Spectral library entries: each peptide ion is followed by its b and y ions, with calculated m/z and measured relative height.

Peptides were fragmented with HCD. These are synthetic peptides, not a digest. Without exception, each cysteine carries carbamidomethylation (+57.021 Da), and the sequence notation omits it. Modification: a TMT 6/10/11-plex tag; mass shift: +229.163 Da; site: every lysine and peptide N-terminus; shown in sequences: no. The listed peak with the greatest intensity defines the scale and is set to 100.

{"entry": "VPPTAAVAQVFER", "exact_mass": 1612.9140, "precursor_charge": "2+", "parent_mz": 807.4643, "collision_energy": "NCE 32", "x": [175.119, 329.239, 426.291, 451.230, 550.298, 594.822, 643.349, 678.357, 695.429, 749.394, 766.466, 848.462, 865.534, 919.500, 936.572, 990.537, 1064.630, 1091.584, 1163.699, 1188.637, 1285.690, 1439.810], "relInt": [7, 86, 3, 1, 1, 7, 84, 2, 1, 6, 2, 4, 2, 5, 1, 5, 2, 5, 1, 12, 100, 1], "annotation": ["y1", "b1", "b2", "y3", "y4", "y11++", "y12++", "y5", "b5", "y6", "b6", "y7", "b7", "y8", "b8", "y9", "b9", "y10", "b10", "y11", "y12", "b12"]}

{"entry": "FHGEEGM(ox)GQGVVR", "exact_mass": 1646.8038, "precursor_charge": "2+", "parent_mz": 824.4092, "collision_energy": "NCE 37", "x": [175.119, 274.187, 373.256, 377.239, 430.277, 443.716, 514.298, 517.234, 545.745, 558.336, 571.319, 609.774, 615.357, 636.294, 638.285, 700.362, 819.414, 829.404, 886.426, 948.457, 1033.461, 1134.521, 1271.580], "relInt": [65, 8, 3, 100, 12, 14, 49, 4, 6, 4, 16, 3, 32, 4, 9, 29, 3, 24, 15, 4, 6, 9, 5], "annotation": ["y1", "y2", "y3", "b1", "y4", "b6++", "b2", "b7++", "b8++", "y5", "b3", "b9++", "y6", "y12++", "b10++", "b4", "y8", "b5", "b6", "y9", "b7", "y11", "y12"]}

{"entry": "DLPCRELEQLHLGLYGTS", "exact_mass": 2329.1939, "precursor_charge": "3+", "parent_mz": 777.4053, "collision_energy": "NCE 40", "x": [106.050, 207.098, 345.197, 436.237, 458.281, 500.758, 557.300, 621.821, 685.850, 715.365, 742.392, 810.922, 867.464, 895.975, 1242.635, 1370.694, 1483.778], "relInt": [2, 6, 21, 3, 13, 3, 5, 31, 100, 2, 67, 9, 1, 3, 3, 3, 1], "annotation": ["y1", "y2", "b1", "b5++", "b2", "b6++", "b7++", "b8++", "b9++", "b4", "b10++", "b11++", "b12++", "b13++", "b8", "b9", "b10"]}

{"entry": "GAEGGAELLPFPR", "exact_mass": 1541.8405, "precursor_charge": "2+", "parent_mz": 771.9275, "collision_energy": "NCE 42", "x": [175.119, 272.172, 287.192, 358.229, 419.240, 487.271, 516.293, 544.293, 601.314, 629.377, 672.351, 742.461, 801.394, 871.504, 914.478, 942.541, 999.562, 1027.562, 1056.584, 1185.626, 1256.663], "relInt": [20, 28, 23, 20, 4, 19, 37, 7, 22, 8, 31, 20, 100, 3, 49, 2, 8, 16, 14, 4, 3], "annotation": ["y1", "y2", "b1", "b2", "y3", "b3", "y4", "b4", "b5", "y5", "b6", "y6", "b7", "y7", "b8", "y8", "y9", "b9", "y10", "y11", "y12"]}

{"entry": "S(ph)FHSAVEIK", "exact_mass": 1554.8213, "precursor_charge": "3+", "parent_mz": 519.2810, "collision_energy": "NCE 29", "x": [245.184, 341.152, 359.239, 376.276, 384.668, 420.186, 438.274, 469.720, 489.360, 506.803, 534.242, 580.337, 590.784, 618.402, 681.296, 717.471, 788.508, 839.365, 875.540, 938.433, 1067.476], "relInt": [2, 44, 4, 72, 50, 74, 1, 53, 77, 2, 67, 2, 8, 100, 11, 50, 19, 2, 13, 1, 1], "annotation": ["y2++", "b3++", "y4++", "y1", "b4++", "b5++", "y6++", "b6++", "y2", "y7++", "b7++", "y8++", "b8++", "y3", "b3", "y4", "y5", "b5", "y6", "b6", "b7"]}

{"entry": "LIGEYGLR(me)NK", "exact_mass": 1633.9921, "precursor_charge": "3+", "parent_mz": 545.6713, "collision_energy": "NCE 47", "x": [330.721, 343.254, 376.276, 387.263, 415.774, 456.338, 490.319, 497.306, 513.360, 573.348, 590.338, 642.402, 646.880, 805.466, 830.541, 862.487, 975.571, 993.604, 1122.647, 1179.668, 1292.752], "relInt": [2, 100, 39, 2, 2, 28, 58, 11, 31, 2, 5, 55, 6, 11, 2, 22, 3, 3, 4, 6, 3], "annotation": ["y3++", "b1", "y1", "y4++", "y5++", "b2", "y2", "y6++", "b3", "b8++", "y8++", "b4", "y9++", "b5", "y5", "b6", "b7", "y6", "y7", "y8", "y9"]}

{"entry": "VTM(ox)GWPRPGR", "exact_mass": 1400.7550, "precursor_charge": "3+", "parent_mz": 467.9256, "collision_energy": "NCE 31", "x": [175.119, 291.677, 329.193, 329.239, 413.228, 430.286, 485.294, 537.269, 577.322, 582.347, 614.329, 634.343, 768.426], "relInt": [100, 38, 50, 25, 12, 12, 25, 12, 12, 38, 12, 62, 12], "annotation": ["y1", "y5++", "y3", "b1", "y7++", "b2", "y4", "y9++", "b3", "y5", "b9++", "b4", "y6"]}

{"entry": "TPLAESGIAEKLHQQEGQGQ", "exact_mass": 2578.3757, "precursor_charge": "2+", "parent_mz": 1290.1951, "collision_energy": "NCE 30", "x": [331.218, 541.355, 612.392, 646.279, 741.434, 774.338, 828.466, 903.530, 911.397, 967.559, 998.572, 1024.481, 1031.589, 1069.609, 1096.110, 1124.620, 1125.090, 1188.650, 1198.652, 1217.161, 1381.739, 1555.910, 1668.994, 1806.053], "relInt": [50, 12, 15, 8, 27, 8, 9, 21, 30, 34, 16, 9, 35, 10, 52, 24, 100, 62, 17, 40, 9, 10, 9, 7], "annotation": ["b1", "b3", "b4", "y6", "b5", "y7", "b6", "b13++", "y8", "b14++", "b8", "y9", "b15++", "b9", "b16++", "b17++", "y19++", "b18++", "b10", "b19++", "y10", "b11", "b12", "b13"]}

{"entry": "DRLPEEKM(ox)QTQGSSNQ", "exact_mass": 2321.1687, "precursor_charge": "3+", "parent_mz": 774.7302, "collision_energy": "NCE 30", "x": [147.076, 251.153, 261.119, 345.197, 348.151, 420.742, 485.264, 663.893, 1088.557], "relInt": [100, 33, 50, 50, 17, 33, 33, 17, 17], "annotation": ["y1", "b2++", "y2", "b1", "y3", "b5++", "b6++", "b7++", "b15++"]}

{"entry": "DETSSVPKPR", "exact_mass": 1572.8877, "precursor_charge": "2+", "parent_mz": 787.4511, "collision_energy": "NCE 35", "x": [175.119, 272.172, 345.197, 474.240, 550.835, 575.287, 615.356, 651.869, 662.319, 700.395, 726.482, 749.352, 825.551, 848.420, 912.583, 999.615, 1100.662, 1229.705], "relInt": [38, 35, 85, 60, 15, 25, 69, 51, 27, 14, 100, 47, 21, 63, 14, 33, 60, 49], "annotation": ["y1", "y2", "b1", "b2", "y8++", "b3", "y9++", "b8++", "b4", "b9++", "y4", "b5", "y5", "b6", "y6", "y7", "y8", "y9"]}

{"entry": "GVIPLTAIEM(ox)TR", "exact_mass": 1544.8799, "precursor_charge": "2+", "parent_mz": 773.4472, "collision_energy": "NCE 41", "x": [175.119, 276.167, 287.192, 386.260, 423.202, 499.344, 596.397, 709.481, 810.529, 881.566, 994.650, 1047.550, 1123.692], "relInt": [26, 12, 43, 100, 1, 79, 3, 14, 12, 17, 5, 3, 3], "annotation": ["y1", "y2", "b1", "b2", "y3", "b3", "b4", "b5", "b6", "b7", "b8", "y9", "b9"]}

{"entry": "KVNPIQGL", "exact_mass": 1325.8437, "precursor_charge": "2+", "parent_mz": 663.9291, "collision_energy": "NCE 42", "x": [132.102, 189.123, 317.182, 449.300, 505.842, 569.871, 587.428, 598.382, 686.497, 800.539, 897.592, 1010.676], "relInt": [10, 6, 6, 100, 39, 13, 26, 3, 10, 35, 6, 3], "annotation": ["y1", "y2", "y3", "b4++", "b5++", "b6++", "b1", "b7++", "b2", "b3", "b4", "b5"]}

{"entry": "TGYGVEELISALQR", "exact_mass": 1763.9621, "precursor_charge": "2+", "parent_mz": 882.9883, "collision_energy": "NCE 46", "x": [175.119, 303.178, 331.218, 388.239, 416.262, 487.299, 551.303, 574.331, 608.324, 687.415, 707.393, 800.499, 836.435, 929.541, 965.478, 1058.584, 1078.562, 1157.652, 1191.646, 1214.674, 1278.678, 1377.737, 1434.759], "relInt": [100, 18, 42, 44, 13, 14, 36, 15, 79, 9, 54, 17, 62, 11, 79, 5, 20, 2, 3, 5, 2, 2, 4], "annotation": ["y1", "y2", "b1", "b2", "y3", "y4", "b3", "y5", "b4", "y6", "b5", "y7", "b6", "y8", "b7", "y9", "b8", "y10", "b9", "y11", "b10", "y12", "y13"]}